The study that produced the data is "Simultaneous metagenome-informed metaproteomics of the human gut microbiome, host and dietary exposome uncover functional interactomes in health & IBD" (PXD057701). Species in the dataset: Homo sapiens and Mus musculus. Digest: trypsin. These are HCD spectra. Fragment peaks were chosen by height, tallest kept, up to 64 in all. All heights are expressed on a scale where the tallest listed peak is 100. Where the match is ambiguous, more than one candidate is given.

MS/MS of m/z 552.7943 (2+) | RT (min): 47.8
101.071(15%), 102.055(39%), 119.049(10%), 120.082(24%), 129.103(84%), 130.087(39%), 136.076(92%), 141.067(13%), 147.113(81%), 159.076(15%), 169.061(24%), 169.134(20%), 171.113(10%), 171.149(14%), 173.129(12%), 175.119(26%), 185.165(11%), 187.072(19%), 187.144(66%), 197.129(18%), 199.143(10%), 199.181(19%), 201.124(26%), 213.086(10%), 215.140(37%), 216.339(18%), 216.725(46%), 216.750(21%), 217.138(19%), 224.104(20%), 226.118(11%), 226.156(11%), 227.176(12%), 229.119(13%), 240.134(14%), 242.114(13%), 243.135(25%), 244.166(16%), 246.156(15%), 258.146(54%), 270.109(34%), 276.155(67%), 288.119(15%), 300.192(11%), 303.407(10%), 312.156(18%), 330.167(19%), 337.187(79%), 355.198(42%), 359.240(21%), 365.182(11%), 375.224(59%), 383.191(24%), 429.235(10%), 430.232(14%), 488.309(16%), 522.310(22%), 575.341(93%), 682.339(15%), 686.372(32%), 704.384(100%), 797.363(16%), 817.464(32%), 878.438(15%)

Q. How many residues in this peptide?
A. 10 amino acid residues.

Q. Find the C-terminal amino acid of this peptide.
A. The residue is lysine (K).

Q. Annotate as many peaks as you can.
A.
m/z 147.113: y1
m/z 276.155: y2
m/z 375.224: y3
m/z 488.309: y4
m/z 575.341: y5
m/z 704.384: y6
m/z 817.464: y7
m/z 187.072: b2
m/z 288.119: b3
m/z 129.103: y1-H2O
m/z 130.087: y1-NH3
m/z 258.146: y2-H2O
m/z 686.372: y6-H2O
m/z 169.061: b2-H2O
m/z 270.109: b3-H2O
m/z 383.191: b4-H2O
m/z 102.055: a1
m/z 159.076: a2
m/z 173.129: internal SI-CO
m/z 187.144: internal TL-CO
m/z 197.129: internal TL-H2O
m/z 201.124: internal SI
m/z 215.140: internal TL
m/z 229.119: internal VE
m/z 243.135: internal LE
m/z 300.192: internal SIV
m/z 312.156: internal LES-H2O
m/z 330.167: internal LES
m/z 429.235: internal ESIV

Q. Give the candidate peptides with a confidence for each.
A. EGTLESIVEK, probability 99%

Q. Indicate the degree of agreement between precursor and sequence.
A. Compared with the calculated m/z (552.7928), the error amounts to +2.7 ppm.

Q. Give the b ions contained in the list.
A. b2 and b3.

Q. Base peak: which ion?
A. The peak at m/z 704.384 is the ion y6, which here means the last 6 residues (ESIVEK), charge 1+.

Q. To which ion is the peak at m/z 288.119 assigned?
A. The ion observed at m/z 288.119 is b3. It represents the first 3 residues (EGT), charge 1+.